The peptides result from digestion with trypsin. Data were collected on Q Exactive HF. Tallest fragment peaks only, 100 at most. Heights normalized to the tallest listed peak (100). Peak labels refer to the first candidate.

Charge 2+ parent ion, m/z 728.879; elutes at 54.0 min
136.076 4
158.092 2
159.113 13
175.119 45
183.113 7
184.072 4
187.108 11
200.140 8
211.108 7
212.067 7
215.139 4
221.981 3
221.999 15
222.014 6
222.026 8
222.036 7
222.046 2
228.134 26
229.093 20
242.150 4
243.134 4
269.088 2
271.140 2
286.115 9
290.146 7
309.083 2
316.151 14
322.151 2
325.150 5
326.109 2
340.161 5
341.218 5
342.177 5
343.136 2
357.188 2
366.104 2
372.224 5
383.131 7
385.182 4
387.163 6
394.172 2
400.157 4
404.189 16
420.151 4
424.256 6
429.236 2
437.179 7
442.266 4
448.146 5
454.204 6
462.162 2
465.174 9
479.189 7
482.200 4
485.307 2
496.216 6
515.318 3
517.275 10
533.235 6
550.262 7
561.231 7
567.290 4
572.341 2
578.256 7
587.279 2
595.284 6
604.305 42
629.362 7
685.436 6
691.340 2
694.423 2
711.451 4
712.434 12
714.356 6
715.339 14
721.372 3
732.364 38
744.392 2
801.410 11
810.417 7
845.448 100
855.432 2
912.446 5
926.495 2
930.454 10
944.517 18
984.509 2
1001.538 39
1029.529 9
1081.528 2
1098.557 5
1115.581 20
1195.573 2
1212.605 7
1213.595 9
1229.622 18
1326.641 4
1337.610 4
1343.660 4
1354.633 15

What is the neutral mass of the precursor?
A neutral mass of 1455.743 Da follows from (m/z − 1.00728) × 2.

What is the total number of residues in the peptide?
The peptide is 13 residues long.

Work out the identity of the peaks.
175.119 y1, 290.146 y2, 404.189 y3, 517.275 y4, 604.305 y5, 732.364 y6, 845.448 y7, 944.517 y8, 1001.538 y9, 1115.581 y10, 1229.622 y11, 1343.660 y12, 228.134 b2, 342.177 b3, 158.092 y1-NH3, 387.163 y3-NH3, 587.279 y5-NH3, 714.356 y6-H2O, 715.339 y6-NH3, 984.509 y9-NH3, 1098.557 y10-NH3, 1212.605 y11-NH3, 1326.641 y12-NH3, 211.108 b2-NH3, 325.150 b3-NH3, 496.216 b5-NH3, 595.284 b6-NH3, 200.140 a2, 229.093 int. NN, 242.150 int. LQ, 271.140 int. NGV, 286.115 int. NNG, 341.218 int. VLQ, 343.136 int. NNN, 385.182 int. NNGV, 400.157 int. NNNG, 442.266 int. LQSI

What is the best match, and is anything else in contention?
INNNGVLQSINDR (prob. 0.99)

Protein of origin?
alpha-glucosidase (KK1_026115, A0A151SB34), residues 488 to 500.